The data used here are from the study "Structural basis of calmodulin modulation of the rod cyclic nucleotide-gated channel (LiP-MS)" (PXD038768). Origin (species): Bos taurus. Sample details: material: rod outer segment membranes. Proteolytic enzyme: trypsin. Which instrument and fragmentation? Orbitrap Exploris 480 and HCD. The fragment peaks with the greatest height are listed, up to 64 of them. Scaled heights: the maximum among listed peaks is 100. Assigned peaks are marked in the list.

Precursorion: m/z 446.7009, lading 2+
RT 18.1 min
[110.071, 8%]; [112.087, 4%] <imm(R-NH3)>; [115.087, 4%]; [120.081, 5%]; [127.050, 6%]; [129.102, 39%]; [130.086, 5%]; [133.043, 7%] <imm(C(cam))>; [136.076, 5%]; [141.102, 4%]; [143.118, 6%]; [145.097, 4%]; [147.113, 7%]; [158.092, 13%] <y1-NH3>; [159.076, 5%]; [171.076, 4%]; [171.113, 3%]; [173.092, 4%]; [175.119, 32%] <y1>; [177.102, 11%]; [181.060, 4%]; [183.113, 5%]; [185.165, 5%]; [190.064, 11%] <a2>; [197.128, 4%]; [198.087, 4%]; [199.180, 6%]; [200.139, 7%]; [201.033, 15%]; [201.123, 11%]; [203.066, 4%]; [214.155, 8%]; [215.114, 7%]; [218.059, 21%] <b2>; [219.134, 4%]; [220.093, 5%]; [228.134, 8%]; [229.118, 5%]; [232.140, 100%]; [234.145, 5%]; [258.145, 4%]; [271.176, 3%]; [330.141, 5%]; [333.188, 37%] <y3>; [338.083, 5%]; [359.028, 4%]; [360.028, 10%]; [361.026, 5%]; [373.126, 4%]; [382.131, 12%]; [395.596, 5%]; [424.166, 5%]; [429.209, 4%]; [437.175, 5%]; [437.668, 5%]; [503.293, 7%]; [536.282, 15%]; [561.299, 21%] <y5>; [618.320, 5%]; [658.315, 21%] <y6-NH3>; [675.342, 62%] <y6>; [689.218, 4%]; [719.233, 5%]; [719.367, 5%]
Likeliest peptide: GC[Carbamidomethyl]NLDSAR
Certainty: 0.95
Modified residues: carbamidomethylation on C2
Chemical formula: C33H57N13O14S
Precursor mass error: +0.4 ppm
Matched intensity: 34%
Backbone bonds with an ion: 4 of 7
Observed mass: 891.387 Da
Termini: one end was not made by the enzyme
Order taken from the database: G1-C2, L4-D5, S6-A7